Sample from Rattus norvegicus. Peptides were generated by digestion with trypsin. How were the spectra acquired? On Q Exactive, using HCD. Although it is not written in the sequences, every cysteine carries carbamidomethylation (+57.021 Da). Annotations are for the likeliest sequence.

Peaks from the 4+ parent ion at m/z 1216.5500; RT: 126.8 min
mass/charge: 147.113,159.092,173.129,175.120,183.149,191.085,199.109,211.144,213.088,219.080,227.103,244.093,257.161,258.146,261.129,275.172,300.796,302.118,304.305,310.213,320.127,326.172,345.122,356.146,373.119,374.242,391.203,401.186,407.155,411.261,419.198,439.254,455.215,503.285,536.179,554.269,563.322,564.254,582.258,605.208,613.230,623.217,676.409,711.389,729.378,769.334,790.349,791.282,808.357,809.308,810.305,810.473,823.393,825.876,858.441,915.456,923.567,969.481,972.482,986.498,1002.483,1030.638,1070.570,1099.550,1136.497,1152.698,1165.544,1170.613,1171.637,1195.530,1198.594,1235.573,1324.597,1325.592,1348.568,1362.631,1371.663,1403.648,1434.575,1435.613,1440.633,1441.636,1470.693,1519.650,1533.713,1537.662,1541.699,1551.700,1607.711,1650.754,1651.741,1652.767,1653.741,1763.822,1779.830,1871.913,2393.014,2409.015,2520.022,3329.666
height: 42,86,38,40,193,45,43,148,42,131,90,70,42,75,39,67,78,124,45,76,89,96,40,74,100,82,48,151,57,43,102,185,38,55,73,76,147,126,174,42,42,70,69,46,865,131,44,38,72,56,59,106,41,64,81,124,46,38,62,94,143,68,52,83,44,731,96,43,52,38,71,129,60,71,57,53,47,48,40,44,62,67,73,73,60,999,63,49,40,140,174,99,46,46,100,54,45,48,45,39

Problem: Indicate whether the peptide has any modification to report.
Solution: Affirmative: oxidation on M1 and oxidation on M19.

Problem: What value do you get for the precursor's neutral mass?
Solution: The value is 4862.171 Da, the product of (m/z − 1.00728) and 4.

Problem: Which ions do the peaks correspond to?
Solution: 147.113 (y1); 159.092 (imm. W); 183.149 (LP-CO internal); 191.085 (a2); 199.109 (PE-CO internal); 211.144 (LP internal); 213.088 (PD internal); 219.080 (b2); 227.103 (PE internal); 244.093 (DQ internal); 257.161 (y2-H2O); 258.146 (y2-NH3); 275.172 (y2); 302.118 (b3-H2O); 320.127 (b3); 326.172 (LPD internal); 356.146 (PEE internal); 373.119 (PDC internal); 374.242 (y3); 391.203 (a4); 401.186 (b4-H2O); 407.155 (YDQ internal); 419.198 (b4); 439.254 (ILPD internal); 455.215 (PEEV internal); 503.285 (y4); 536.179 (PDCY internal); 564.254 (b5-H2O); 582.258 (b5); 623.217 (PDCYS internal); 729.378 (y6); 769.334 (y12++); 790.349 (b7-H2O); 808.357 (b7); 825.876 (y13++); 915.456 (y7); 1002.483 (y8); 1165.544 (y9); 1325.592 (y10); 1440.633 (y11); 1441.636 (y11 isotope); 1519.650 (y12-H2O); 1533.713 (b13); 1537.662 (y12); 1650.754 (y13); 1763.822 (y14); 1779.830 (b15)

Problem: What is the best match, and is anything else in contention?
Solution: M[Oxidation]ATVYPEPQNKEEFVSSQM[Oxidation]YSTNYDQILPDCYSWPEEVQK
Posterior probability: 90%
Alternatives: none

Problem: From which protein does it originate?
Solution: NADP-dependent malic enzyme (Me1, P13697), residues 526 to 565.

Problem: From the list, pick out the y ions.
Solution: y1, y2, y3, y4, y6, y7, y8, y9, y10, y11, y12, y13 and y14.

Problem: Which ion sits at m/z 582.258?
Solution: The peak at m/z 582.258 belongs to b5, i.e. the first 5 residues (MATVY), charge 1+.